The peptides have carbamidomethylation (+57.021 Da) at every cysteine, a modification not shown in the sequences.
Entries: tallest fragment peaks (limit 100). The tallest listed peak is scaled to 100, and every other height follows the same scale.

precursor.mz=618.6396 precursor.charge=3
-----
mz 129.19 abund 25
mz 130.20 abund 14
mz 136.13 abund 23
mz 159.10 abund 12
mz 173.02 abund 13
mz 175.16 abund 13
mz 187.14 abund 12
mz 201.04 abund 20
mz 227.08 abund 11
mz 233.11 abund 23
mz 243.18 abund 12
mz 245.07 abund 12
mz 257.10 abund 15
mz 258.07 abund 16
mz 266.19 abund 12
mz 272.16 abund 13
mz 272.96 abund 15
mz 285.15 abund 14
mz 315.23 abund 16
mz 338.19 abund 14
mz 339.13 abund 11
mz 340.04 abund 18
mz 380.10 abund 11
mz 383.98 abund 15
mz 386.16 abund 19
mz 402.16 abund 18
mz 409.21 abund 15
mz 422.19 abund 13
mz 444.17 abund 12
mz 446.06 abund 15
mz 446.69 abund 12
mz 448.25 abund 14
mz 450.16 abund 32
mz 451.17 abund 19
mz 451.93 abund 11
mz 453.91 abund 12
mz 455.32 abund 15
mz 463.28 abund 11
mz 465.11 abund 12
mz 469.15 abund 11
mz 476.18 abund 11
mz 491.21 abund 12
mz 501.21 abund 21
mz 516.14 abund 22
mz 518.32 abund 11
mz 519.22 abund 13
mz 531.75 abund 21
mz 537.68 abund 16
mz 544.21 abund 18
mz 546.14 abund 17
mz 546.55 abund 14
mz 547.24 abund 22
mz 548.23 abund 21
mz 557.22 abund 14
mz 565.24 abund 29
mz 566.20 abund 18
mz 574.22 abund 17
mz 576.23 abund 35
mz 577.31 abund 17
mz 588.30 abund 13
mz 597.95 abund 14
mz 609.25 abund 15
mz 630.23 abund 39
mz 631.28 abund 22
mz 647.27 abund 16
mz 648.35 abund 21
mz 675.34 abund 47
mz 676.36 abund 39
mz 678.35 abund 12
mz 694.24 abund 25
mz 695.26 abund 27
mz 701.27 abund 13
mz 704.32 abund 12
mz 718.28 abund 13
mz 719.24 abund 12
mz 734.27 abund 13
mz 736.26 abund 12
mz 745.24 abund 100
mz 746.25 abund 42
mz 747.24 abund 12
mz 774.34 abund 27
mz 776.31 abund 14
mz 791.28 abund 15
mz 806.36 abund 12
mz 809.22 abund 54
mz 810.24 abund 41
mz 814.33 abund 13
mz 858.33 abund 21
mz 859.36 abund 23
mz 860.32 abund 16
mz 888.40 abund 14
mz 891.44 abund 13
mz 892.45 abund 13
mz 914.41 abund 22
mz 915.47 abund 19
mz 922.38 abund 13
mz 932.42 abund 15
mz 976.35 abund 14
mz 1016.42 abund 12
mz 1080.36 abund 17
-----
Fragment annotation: y4 450.16, y5 +D 565.24, y6 +E 694.24, y7 +D 809.22, y8 +I 922.38, y10 +GT 1080.36, b6 576.23, b7 +V 675.34, b7++ 338.19, b8 +V 774.34, b10 +GT 932.42, y7-H2O 791.28, b4-H2O 402.16, y1 or b3++ 175.16, Imm-Y 136.13, b6 iso1 577.31
Likeliest peptide: KYGAGVVVGTIDEDGM[+15.9949]AR (0.99)
Modifications: oxidation on M16 | Calculated mass: 1852.8989 Da | Precursor mass error: -1.0 ppm | Protein's organism: Trichodesmium erythraeum | Order not fixed by the main ion series: K1-V6, G9-T10, G15-R18

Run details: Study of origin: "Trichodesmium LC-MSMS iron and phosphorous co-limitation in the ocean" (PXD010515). This sample is of Trichodesmium erythraeum IMS101 origin. The sample: strain: IMS101. Protein digestion was performed with trypsin. Spectra from Orbitrap Fusion. Low-resolution MS/MS; allow 0.5 m/z on fragment masses.